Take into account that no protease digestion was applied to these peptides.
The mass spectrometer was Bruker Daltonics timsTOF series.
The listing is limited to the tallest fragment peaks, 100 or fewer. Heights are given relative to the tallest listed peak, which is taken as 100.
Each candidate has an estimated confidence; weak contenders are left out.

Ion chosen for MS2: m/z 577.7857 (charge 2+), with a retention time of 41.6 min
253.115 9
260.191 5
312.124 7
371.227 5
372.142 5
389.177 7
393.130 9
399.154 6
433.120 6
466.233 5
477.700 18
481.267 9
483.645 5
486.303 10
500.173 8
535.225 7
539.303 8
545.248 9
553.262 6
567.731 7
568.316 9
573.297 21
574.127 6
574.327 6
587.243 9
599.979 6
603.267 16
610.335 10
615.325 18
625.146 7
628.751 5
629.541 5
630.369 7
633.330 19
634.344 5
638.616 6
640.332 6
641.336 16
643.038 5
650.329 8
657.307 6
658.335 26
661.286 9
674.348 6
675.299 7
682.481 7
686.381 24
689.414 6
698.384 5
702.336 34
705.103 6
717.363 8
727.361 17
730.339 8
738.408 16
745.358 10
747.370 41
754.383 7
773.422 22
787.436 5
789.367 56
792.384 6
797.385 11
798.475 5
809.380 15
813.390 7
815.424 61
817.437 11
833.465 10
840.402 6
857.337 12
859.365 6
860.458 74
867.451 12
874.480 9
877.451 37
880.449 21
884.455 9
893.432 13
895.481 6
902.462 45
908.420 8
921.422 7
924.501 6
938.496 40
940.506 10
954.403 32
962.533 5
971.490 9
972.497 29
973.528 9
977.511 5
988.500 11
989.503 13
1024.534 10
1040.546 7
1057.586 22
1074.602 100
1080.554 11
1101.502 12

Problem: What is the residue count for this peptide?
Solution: It has 10 residues.

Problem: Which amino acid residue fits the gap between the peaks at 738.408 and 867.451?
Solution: The gap is 129.043, which matches glutamate (E), residue mass 129.043.

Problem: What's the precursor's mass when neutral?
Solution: 1153.557 Da, i.e. (m/z − 1.00728) × 2.

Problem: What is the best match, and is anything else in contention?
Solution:
* SEAEKIMLSF	0.99

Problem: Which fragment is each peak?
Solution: 253.115: y(2), 610.335: y(5), 738.408: y(6), 867.451: y(7), 938.496: y(8), 545.248: b(5), 658.335: b(6), 789.367: b(7), 902.462: b(8), 989.503: b(9), 399.154: b(4)-H2O, 640.332: b(6)-H2O, 884.455: b(8)-H2O, 971.490: b(9)-H2O, 972.497: b(9)-NH3, 371.227: internal-EKI, 486.303: internal-KIML

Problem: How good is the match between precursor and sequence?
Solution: Error in ppm: -10.4 (calculated m/z 577.7917).

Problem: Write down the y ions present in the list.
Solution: y2, y5, y6, y7 and y8.